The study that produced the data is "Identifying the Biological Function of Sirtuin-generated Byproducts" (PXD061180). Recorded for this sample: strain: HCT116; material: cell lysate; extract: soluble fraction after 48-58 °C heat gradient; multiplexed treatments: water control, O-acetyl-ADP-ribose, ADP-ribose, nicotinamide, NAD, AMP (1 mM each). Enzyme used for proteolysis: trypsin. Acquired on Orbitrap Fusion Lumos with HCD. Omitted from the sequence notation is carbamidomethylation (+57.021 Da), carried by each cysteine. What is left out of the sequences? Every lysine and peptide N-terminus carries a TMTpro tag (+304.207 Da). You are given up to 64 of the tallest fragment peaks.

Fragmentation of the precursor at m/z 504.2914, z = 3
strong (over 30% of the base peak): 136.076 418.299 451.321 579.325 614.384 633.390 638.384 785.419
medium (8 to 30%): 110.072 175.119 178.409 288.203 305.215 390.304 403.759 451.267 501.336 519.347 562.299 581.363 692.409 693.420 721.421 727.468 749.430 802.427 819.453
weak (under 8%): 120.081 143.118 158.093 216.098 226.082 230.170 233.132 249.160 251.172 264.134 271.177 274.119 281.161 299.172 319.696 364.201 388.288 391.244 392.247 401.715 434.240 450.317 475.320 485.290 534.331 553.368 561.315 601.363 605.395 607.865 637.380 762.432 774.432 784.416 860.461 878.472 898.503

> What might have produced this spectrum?
LTNEGIQYLR
Probability: 99%
Other contenders: nothing close

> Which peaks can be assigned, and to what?
y1 175.119, y2 288.203, y3 451.267, y4 579.325, y5 692.409, y6 749.430, y7 878.472, b1 418.299, b2 519.347, b3 633.390, b4 762.432, b5 819.453, y1-NH3 158.093, y2-NH3 271.177, y3-NH3 434.240, y4-H2O 561.315, y4-NH3 562.299, y7-H2O 860.461, b2-H2O 501.336, b5-NH3 802.427, a1 390.304, a3 605.395, int(TN) 216.098, int(GIQ) 299.172, immonium Y 136.076, tag ion 305.215

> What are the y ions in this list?
y1, y2, y3, y4, y5, y6 and y7.

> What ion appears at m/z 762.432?
The peak at m/z 762.432 comes from b4, that is, the first 4 residues (LTNE), charge 1+.

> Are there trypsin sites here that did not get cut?
None.

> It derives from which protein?
Small ribosomal subunit protein eS10 (RPS10, P46783), residues 71 to 80.